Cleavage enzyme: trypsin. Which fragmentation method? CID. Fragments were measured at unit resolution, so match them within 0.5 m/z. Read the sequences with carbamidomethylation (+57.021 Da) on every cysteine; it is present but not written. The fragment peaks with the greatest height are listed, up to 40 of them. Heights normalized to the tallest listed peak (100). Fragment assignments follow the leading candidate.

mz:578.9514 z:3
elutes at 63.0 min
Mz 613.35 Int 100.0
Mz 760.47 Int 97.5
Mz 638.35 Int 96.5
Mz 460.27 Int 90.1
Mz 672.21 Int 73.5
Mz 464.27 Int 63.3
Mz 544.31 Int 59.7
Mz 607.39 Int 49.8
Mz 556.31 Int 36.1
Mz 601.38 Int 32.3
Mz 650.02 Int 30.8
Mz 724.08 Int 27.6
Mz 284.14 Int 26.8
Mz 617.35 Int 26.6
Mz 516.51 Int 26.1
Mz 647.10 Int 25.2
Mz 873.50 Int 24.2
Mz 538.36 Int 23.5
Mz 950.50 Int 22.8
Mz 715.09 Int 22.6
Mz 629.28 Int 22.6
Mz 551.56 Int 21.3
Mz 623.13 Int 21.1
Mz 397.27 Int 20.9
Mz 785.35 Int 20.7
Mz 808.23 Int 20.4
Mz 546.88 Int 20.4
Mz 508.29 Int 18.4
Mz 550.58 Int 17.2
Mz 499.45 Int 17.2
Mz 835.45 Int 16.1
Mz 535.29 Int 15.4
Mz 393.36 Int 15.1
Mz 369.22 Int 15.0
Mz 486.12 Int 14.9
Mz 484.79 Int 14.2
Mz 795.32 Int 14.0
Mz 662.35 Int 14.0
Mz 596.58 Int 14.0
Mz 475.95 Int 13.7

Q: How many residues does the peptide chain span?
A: 14 residues long.

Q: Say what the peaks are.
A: y4+ at 460.27; y5+ at 607.39; y7+ at 835.45; y8+ at 950.50; y8++ at 475.95; b4+ at 486.12; b5+ at 672.21; b6+ at 785.35; b6++ at 393.36; b8++ at 508.29; b10++ at 638.35; b13++ at 795.32; b8-H2O++ at 499.45; b10-H2O++ at 629.28

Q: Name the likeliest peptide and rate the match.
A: RELSWLDDLM(+15.99)PESK
Confidence in the match: 0.99